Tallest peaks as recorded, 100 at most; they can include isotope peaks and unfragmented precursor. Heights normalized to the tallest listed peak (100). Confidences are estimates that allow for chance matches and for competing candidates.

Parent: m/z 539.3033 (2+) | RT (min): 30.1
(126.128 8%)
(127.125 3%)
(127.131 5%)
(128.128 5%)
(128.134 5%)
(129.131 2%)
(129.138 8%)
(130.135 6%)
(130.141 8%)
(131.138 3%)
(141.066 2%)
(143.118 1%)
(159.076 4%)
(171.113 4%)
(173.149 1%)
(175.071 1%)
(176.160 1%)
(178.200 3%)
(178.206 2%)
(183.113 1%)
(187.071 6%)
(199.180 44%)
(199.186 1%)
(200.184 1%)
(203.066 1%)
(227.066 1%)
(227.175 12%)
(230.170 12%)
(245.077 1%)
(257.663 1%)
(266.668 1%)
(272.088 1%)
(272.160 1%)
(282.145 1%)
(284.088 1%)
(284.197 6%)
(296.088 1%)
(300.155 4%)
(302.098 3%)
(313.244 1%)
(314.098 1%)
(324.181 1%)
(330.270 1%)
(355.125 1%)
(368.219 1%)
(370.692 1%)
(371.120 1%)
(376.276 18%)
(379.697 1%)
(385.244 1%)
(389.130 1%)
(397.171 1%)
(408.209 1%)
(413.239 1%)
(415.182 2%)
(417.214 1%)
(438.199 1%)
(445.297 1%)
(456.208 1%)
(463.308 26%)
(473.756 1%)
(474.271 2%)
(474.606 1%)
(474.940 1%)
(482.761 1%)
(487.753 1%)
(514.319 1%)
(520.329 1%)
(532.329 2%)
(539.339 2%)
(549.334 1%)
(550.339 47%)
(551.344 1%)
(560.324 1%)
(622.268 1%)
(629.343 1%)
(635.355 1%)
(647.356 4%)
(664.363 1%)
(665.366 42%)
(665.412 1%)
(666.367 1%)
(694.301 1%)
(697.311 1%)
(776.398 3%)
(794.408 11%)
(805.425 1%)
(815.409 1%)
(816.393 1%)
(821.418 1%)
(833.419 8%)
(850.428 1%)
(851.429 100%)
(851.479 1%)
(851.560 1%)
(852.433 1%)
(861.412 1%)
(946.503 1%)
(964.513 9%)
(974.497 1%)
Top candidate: ILGEDSSK[+229.1629]
Assignment confidence: near certain
Mods: a TMT 6/10/11-plex tag on K8; Chemical formula: C43[13C]4H81N10[15N]O17; Error: +0.4 ppm; Backbone bonds with an ion: 7 of 7; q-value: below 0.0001; Precursor neutral mass: 1076.592 Da
Assignments:
- 851.429: y6+
- 550.339: y3+
- 199.180: a2+
- 665.366: y4+
- 463.308: y2+
- 376.276: y1+
- 227.175: b2+
- 230.170: whole tag
- 794.408: y5+
- 964.513: y7+
- 130.141: reporter
- 833.419: y6-H2O+
- 129.138: reporter
- 126.128: reporter
- 187.071: internal-GE
- 284.197: b3+
- 130.135: reporter
- 127.131: reporter
- 128.134: reporter
- 128.128: reporter
- 647.356: y4-H2O+
- 171.113: internal-LG
- 159.076: internal-GE-CO
- 300.155: internal-LGE
- 131.138: reporter
- 302.098: internal-GED
- 776.398: y5-H2O+
- 127.125: reporter
- 129.131: reporter
- 415.182: internal-LGED
- 532.329: y3-H2O+
- 852.433: y6+ M+1
- 245.077: internal-ED
- 389.130: internal-GEDS
- 203.066: internal-DS
- 417.214: y6-H2O++
- 324.181: y4-H2O++
- 227.066: internal-ED-H2O
- 175.071: internal-SS
- 445.297: y2-H2O+
- 284.088: internal-GED-H2O
- 385.244: a4+
- 143.118: internal-LG-CO
- 551.344: y3+ M+1
- 946.503: y7-H2O+
- 413.239: b4+
- 473.756: y7-H2O++
- 666.367: y4+ M+1
- 200.184: a2+ M+1
- 282.145: internal-LGE-H2O
- 482.761: y7++

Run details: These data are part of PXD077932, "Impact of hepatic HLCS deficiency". The origin of the sample is Mus musculus. Experimental condition: run type: fraction series; material: liver; genotype: Hlcs floxed; time: 24 h fasted; tmt mix: eGFP-injected control and iCre-injected Hlcs liver knockout; fraction: 23. Proteolytic enzyme: trypsin. Note that the data were acquired on Orbitrap Fusion Lumos with HCD fragmentation.